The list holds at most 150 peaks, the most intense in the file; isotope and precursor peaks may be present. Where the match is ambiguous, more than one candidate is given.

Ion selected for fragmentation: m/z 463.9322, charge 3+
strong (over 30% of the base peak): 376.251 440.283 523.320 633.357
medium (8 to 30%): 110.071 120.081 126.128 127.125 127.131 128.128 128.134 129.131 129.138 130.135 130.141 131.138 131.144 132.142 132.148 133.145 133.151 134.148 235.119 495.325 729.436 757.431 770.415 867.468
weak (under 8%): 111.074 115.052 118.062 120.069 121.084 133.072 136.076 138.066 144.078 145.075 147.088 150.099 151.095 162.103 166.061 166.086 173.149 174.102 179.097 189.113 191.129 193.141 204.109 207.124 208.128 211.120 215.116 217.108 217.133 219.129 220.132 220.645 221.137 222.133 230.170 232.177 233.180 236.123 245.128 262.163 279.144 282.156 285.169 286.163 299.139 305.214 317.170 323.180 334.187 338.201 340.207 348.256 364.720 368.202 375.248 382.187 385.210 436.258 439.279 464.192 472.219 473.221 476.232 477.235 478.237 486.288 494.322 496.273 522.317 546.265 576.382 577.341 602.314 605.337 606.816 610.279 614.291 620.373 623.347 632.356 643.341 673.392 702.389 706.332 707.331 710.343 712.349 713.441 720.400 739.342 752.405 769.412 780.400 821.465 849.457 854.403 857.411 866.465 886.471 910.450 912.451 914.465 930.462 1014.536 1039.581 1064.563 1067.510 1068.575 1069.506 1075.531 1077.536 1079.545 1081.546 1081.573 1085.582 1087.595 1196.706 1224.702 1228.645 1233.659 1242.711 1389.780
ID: [TMTpro]-AFC[Carbamidomethyl]AANK[TMTpro]
ID confidence: tentative, 60%
Precursor neutral mass: 1388.775 Da
Ions assigned:
imm. F 120.08
imm. F isotope 121.08
tag reporter 126.13
tag reporter 127.13
tag reporter 127.13
tag reporter 128.13
tag reporter 128.13
tag reporter 129.13
tag reporter 129.14
tag reporter 130.14
tag reporter 130.14
tag reporter 131.14
tag reporter 131.14
tag reporter 132.14
tag reporter 132.15
tag reporter 133.15
tag reporter 133.15
tag reporter 134.15
intact tag 305.21
a1 348.26
b1 376.25
a2 495.33
b2 523.32
y5 867.47
y6 1014.54
precursor 1389.78

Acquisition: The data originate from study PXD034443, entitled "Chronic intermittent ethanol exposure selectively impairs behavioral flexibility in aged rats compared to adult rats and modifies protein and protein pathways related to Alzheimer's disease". Source species: Rattus norvegicus. Recorded for this sample: material: hippocampus; time: young adult (8 weeks old at start); tmt mix: ethanol gavage and water gavage rats; fraction: 22. Proteins were subjected to digestion with trypsin. The experiment used Q Exactive HF as its mass spectrometer.